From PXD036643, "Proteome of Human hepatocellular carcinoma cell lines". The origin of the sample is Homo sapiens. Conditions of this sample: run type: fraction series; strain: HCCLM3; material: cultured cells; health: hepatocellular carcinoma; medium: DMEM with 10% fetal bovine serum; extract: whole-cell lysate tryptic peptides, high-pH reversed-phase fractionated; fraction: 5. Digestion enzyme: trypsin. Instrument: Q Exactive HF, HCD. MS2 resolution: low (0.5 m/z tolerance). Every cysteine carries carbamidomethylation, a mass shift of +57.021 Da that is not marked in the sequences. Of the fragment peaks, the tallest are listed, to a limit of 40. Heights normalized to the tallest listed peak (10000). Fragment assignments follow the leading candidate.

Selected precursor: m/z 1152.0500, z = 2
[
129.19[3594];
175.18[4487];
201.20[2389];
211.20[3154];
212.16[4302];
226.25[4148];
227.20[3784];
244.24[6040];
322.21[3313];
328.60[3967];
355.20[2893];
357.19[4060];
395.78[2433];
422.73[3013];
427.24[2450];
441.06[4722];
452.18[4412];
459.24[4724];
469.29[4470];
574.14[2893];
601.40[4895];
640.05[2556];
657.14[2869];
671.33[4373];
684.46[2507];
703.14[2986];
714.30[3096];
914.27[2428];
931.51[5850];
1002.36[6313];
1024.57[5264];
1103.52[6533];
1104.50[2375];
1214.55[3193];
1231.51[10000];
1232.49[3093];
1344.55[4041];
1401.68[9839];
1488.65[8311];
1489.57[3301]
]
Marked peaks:
175.18  y1
322.21  y2
469.29  y3
657.14  y5
714.30  y6
931.51  y8
1002.36  y9
1103.52  y10
1231.51  y11
1344.55  y12
1401.68  y13
1488.65  y14
244.24  b2
357.19  b3
601.40  b5
914.27  y8-NH3
684.46  b6-H2O
1104.50  y10 iso1
1232.49  y11 iso1
1489.57  y14 iso1
Putative peptide: KDIEDTLSGIQTAGCGSTFFR
Estimated confidence: 0.99
Other candidates: none in contention
PTMs: only the fixed ones | Monoisotopic mass: 2302.0900 Da | Bonds covered: 15 of 20 | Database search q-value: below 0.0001 | Protein match: Calcium uptake protein 2, mitochondrial (MICU2, Q8IYU8) | Position in protein: 130-150 | Species: Homo sapiens | Stretches of unproven order: K1-D2, E4-D5, T6-L7, G14-C15, S17-T18